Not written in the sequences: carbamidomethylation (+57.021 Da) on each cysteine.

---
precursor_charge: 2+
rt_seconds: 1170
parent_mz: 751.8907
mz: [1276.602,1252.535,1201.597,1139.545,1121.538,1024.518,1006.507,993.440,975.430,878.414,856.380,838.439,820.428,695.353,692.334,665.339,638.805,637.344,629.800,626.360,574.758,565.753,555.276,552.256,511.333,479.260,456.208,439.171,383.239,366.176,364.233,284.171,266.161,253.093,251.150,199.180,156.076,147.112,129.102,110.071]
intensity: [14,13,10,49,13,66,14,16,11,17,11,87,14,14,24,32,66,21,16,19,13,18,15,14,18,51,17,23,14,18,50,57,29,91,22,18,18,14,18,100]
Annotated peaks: 110.07 (immonium H), 129.10 (y1-H2O), 147.11 (y1), 199.18 (a2), 251.15 (internal-LH), 253.09 (internal-HD), 266.16 (y2-H2O), 284.17 (y2), 364.23 (b3), 366.18 (internal-LHD), 383.24 (y3), 439.17 (internal-HDW), 456.21 (internal-PDDK), 479.26 (b4), 511.33 (y4), 552.26 (b9-NH3++), 555.28 (internal-PDDKV), 626.36 (y5), 629.80 (y10-H2O++), 637.34 (a5), 638.81 (y10++), 665.34 (b5), 692.33 (internal-PDDKVH), 695.35 (y11++), 820.43 (y7-H2O), 838.44 (y7), 1006.51 (y8-H2O), 1024.52 (y8), 1121.54 (y9-H2O), 1139.55 (y9), 1201.60 (b10-H2O), 1276.60 (y10)
Peptide matches:
#1 ILHDWPDDKVHK: near certain
Mods: none
Formula: C69H103N19O19
Precursor error: -0.6 ppm
Bonds covered: 10 of 11
From protein: Probable bifunctional dTTP/UTP pyrophosphatase/methyltransferase protein (ASMTL, O95671)
Taxon: Homo sapiens
Measured neutral mass: 1501.767 Da

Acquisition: The sample was taken from Homo sapiens. Proteins were digested with trypsin. MS2 spectra: HCD, acquired on Q Exactive.